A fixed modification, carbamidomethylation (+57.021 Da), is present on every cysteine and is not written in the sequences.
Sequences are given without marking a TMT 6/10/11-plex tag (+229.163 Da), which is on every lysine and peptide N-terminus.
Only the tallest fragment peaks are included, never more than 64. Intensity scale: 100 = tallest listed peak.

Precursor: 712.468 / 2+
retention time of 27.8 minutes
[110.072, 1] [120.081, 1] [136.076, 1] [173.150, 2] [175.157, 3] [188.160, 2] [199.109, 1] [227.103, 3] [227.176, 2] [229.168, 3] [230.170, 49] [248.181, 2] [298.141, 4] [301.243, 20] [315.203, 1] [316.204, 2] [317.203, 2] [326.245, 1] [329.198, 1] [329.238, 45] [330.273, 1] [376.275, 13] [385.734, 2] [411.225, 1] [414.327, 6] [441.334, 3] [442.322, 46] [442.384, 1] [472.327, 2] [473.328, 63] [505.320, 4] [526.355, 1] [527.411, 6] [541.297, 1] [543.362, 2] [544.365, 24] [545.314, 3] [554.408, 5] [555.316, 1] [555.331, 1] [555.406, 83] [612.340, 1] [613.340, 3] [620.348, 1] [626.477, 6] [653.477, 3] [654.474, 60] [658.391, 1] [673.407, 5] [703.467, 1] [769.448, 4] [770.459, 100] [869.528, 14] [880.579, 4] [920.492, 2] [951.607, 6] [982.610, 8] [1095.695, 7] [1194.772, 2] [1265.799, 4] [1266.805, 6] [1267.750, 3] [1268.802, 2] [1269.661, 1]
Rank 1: VILALDPPK
Probability: 0.95
Modified residues: only the fixed ones; Explained intensity: 55%; Bonds covered: 5 of 8; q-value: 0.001; From protein: Protein FAM210A (FAM210A, Q5ZML6); Precursor neutral mass: 1422.921 Da; Residues the ladder does not order: A4-P7
Ions assigned:
227.176 → int. IL
230.170 → cleaved tag
301.243 → a1+
329.238 → b1+
376.275 → y1+
414.327 → a2+
442.322 → b2+
473.328 → y2+
527.411 → a3+
555.406 → b3+
703.467 → prec-H2O++
869.528 → y6+
951.607 → b7+
982.610 → y7+
1095.695 → y8+

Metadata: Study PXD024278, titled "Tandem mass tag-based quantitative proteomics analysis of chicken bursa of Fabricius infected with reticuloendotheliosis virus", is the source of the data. Organism of origin: Gallus gallus. Conditions of this sample: strain: specific-pathogen-free chicken; material: bursa of Fabricius; fraction: 8. For digestion, trypsin was used. Which instrument and fragmentation? Q Exactive Plus and HCD.